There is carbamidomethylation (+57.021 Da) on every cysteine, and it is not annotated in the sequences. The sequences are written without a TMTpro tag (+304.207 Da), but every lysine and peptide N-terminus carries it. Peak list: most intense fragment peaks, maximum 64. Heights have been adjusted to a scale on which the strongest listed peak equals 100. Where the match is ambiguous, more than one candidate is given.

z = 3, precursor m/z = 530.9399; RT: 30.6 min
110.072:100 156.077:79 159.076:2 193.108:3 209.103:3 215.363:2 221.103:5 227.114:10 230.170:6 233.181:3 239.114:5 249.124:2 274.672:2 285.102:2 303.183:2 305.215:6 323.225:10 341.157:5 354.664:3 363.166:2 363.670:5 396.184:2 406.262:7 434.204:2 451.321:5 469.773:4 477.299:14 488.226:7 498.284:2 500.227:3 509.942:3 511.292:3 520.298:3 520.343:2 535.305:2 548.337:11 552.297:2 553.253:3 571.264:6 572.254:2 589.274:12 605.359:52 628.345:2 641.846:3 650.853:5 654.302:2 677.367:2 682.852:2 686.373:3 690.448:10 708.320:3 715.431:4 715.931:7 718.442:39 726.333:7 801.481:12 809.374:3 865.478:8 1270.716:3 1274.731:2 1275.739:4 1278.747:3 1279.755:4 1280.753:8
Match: TAAGLM(+15.99)HTFNAH 0.99
Mods: oxidation on M6
Chemical formula: C63[13C]7H108N18[15N]2O20S
Share of listed intensity explained: 79%
Bonds covered: 11 of 11
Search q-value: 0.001
Termini: one end was not made by the enzyme
Order not shown by the fragments: none
Interpreted peaks:
110.072 100 H immonium
156.077 79 y_1
159.076 2 ?
193.108 3 ?
209.103 3 y_2-H2O
215.363 2 ?
221.103 5 internal HT-H2O
227.114 10 y_2
230.170 6 ?
233.181 3 ?
239.114 5 internal HT
249.124 2 internal TF
274.672 2 ?
285.102 2 internal M(+15.99)H
303.183 2 ?
305.215 6 whole tag
323.225 10 ?
341.157 5 y_3
354.664 3 y_6-H2O^2
363.166 2 internal TFN
363.670 5 y_6^2
396.184 2 ?
406.262 7 b_1
434.204 2 internal TFNA
451.321 5 ?
469.773 4 ?
477.299 14 b_2
488.226 7 y_4
498.284 2 ?
500.227 3 internal HTFN
509.942 3 ?
511.292 3 ?
520.298 3 ?
520.343 2 a_3
535.305 2 ?
548.337 11 b_3
552.297 2 b_8^2
553.253 3 ?
571.264 6 y_5-H2O
572.254 2 ?
589.274 12 y_5
605.359 52 b_4
628.345 2 ?
641.846 3 ?
650.853 5 ?
654.302 2 ?
677.367 2 ?
682.852 2 b_10^2
686.373 3 ?
690.448 10 a_5
708.320 3 y_6-H2O
715.431 4 ?
715.931 7 ?
718.442 39 b_5
726.333 7 y_6
801.481 12 b_6-CH4SO
809.374 3 y_7-CH4SO
865.478 8 b_6
1270.716 3 ?
1274.731 2 ?
1275.739 4 ?
1278.747 3 ?
1279.755 4 ?
1280.753 8 ?

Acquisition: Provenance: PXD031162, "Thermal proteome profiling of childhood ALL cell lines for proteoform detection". The sample was obtained from Homo sapiens. The sample: material: cells; health: childhood B cell precursor acute lymphoblastic leukemia; extract: soluble protein after heat treatment; fraction: 55. The proteins were cleaved with trypsin. Note that the data were acquired on Q Exactive HF with HCD fragmentation.